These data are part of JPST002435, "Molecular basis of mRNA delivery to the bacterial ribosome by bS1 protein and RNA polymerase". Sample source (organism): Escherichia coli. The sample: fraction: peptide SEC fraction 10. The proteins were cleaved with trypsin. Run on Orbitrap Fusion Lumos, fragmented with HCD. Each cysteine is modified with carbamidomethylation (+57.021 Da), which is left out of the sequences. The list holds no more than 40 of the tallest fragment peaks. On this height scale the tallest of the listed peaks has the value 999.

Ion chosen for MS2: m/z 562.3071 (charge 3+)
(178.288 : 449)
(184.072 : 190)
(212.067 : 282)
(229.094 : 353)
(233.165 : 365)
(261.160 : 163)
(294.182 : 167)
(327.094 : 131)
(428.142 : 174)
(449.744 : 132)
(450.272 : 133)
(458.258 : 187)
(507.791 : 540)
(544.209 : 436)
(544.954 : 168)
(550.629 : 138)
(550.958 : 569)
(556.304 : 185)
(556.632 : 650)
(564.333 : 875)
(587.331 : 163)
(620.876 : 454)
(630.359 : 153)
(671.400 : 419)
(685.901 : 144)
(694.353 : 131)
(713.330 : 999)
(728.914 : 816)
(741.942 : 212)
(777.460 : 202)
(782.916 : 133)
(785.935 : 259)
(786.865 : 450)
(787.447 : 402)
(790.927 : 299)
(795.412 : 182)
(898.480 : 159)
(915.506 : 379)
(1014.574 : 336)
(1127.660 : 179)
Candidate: no peptide assigned
Neutral mass: 1683.899 Da